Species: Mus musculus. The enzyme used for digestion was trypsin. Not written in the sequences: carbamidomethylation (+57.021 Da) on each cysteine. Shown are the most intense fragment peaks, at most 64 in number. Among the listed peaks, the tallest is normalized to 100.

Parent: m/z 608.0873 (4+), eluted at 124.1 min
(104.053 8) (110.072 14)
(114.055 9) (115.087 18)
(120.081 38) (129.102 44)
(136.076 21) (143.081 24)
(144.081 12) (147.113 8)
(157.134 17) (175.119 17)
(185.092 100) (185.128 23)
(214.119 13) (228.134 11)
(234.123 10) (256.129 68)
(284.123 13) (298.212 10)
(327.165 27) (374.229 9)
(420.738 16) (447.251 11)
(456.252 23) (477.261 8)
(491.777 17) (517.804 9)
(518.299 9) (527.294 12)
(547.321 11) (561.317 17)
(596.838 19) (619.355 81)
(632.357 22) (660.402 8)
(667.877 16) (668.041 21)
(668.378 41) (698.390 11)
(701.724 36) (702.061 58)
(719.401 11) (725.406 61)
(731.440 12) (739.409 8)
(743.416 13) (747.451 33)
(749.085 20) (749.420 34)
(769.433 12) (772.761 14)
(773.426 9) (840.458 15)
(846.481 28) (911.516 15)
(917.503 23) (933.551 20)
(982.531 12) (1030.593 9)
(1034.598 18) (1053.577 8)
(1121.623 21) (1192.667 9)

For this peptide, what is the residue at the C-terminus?
R, arginine.

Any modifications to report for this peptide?
Yes, report acetylation on the N-terminus.

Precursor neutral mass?
The m/z less the proton mass (1.00728), all multiplied by 4, is 2428.320 Da.

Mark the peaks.
114.06 b1 | 115.09 internal AA-CO | 120.08 imm. F | 143.08 internal AA | 175.12 y1 | 185.09 b2 | 214.12 internal AAA | 228.13 a3 | 256.13 b3 | 327.17 b4 | 374.23 y6++ | 477.26 b10++ | 517.80 y9++ | 561.32 y10++ | 596.84 y11++ | 619.36 y5 | 632.36 y12++ | 667.88 y13++ | 668.04 y20+++ | 668.38 y20+++ 13C | 701.72 y21+++ | 702.06 y21+++ 13C | 725.41 y22+++ | 747.45 y6 | 749.09 y23+++ | 749.42 y23+++ 13C | 772.76 y24+++ | 933.55 y8 | 1034.60 y9 | 1121.62 y10 | 1192.67 y11

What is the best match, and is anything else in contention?
[+42.0106]-AAAATGLRQAAAAAASTSVKPIFSR
Confidence: near certain
Other contenders: none close

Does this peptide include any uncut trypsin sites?
n = 1; after R8.

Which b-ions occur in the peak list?
b1, b2, b3, b4 and b10.

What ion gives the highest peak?
m/z 185.092 is identified as b2, representing the first 2 residues (AA), charge 1+.